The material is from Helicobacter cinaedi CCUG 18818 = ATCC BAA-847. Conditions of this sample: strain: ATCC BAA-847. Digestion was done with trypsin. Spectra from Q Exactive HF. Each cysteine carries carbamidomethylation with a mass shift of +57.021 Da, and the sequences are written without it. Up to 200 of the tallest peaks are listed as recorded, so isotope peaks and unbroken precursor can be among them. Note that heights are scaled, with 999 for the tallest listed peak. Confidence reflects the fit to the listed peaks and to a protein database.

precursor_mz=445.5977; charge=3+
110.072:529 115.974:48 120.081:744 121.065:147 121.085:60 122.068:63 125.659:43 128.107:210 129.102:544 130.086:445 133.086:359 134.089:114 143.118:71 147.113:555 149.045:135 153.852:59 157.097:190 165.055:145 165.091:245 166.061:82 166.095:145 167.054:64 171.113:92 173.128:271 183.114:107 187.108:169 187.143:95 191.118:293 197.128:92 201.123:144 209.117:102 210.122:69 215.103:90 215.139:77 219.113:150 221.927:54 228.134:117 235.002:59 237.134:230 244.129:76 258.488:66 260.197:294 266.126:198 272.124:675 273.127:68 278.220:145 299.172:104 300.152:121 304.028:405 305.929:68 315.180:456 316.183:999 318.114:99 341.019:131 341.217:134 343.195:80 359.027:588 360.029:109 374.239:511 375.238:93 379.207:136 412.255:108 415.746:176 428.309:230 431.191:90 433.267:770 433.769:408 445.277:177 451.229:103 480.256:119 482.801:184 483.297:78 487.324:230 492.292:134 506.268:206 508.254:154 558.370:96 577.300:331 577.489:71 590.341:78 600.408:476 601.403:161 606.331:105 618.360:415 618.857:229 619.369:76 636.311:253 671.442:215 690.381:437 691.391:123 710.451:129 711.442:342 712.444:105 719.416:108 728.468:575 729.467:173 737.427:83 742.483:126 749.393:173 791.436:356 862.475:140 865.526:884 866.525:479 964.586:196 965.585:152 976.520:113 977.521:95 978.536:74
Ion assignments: 110.072 (immonium H), 129.102 (a(2)), 130.086 (y(1)-NH3), 147.113 (y(1)), 157.097 (b(2)), 228.134 (IGG internal), 244.129 (a(3)), 260.197 (y(2)), 272.124 (b(3)), 273.127 (b(3) 13C), 341.217 (LIGG internal), 374.239 (y(4)), 379.207 (HQL internal), 412.255 (QLIG internal), 433.267 (y(8)++), 433.769 (y(8)++ 13C), 451.229 (DVVH internal), 482.801 (y(9)++), 487.324 (y(5)), 492.292 (HQLI internal), 600.408 (y(6)), 618.360 (y(12)++), 618.857 (y(12)++ 13C), 711.442 (y(7)-NH3), 712.444 (y(7)-NH3 13C), 728.468 (y(7)), 729.467 (y(7) 13C), 865.526 (y(8)), 866.525 (y(8) 13C), 964.586 (y(9)), 965.585 (y(9) 13C)
Call: VGDVVHQLIGGLK
Assignment confidence: near certain, 99%
Modified residues: none | Formula: C60H103N17O17 | Calculated monoisotopic mass: 1333.7718 Da | Bonds covered: 11 of 12 | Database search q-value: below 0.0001 | Protein: Inosine-5'-monophosphate dehydrogenase (guaB, A0AAI8ML05) | Residues: 422-434 | Species: Helicobacter cinaedi | Observed mass: 1333.771 Da | Order not shown by the fragments: none